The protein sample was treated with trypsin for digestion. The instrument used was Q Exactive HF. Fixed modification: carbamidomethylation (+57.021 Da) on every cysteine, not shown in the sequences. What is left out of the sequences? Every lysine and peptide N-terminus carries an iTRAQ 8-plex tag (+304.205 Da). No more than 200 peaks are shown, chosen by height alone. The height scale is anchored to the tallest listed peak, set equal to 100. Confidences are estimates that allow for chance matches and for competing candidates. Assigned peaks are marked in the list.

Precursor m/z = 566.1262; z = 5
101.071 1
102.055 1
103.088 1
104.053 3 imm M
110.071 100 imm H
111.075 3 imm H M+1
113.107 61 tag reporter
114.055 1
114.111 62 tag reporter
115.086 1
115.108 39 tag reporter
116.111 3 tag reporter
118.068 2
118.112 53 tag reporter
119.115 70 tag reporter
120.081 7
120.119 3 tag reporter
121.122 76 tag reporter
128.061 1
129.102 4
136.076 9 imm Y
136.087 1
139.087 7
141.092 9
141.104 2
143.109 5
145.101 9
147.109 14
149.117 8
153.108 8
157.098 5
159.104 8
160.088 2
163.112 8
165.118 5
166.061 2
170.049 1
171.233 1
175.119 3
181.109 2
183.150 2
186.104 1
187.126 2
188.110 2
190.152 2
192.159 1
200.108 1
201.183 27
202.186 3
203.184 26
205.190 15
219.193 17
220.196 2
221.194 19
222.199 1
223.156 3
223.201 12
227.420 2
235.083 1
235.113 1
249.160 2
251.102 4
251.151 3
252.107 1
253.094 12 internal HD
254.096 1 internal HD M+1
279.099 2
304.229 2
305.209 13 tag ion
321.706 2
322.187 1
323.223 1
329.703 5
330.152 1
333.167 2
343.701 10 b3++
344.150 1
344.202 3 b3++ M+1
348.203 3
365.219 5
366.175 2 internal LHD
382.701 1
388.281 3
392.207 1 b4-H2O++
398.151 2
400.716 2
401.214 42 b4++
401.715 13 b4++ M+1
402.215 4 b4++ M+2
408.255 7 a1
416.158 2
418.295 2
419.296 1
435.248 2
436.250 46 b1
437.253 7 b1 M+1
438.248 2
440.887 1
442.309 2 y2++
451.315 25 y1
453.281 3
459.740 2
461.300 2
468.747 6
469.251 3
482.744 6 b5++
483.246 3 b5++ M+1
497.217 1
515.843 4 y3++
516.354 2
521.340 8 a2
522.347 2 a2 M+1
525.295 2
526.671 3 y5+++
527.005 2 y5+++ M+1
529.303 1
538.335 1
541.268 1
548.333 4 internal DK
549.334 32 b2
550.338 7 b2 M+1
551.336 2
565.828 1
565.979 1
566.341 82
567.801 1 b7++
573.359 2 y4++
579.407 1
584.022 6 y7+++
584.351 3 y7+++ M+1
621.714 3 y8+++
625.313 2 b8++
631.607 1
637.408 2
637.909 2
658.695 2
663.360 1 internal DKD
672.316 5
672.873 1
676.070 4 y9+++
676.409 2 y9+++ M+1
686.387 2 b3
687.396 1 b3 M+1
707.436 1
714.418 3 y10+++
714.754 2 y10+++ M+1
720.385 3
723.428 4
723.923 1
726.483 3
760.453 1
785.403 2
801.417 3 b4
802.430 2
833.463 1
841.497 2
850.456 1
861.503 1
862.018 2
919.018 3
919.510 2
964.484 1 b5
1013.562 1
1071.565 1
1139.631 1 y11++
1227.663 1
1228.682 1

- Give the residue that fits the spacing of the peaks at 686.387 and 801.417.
  The gap equals 115.030 and corresponds to aspartate (D), which has a residue mass of 115.027.

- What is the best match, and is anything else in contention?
    MLHDYIGDKDFKK (0.99)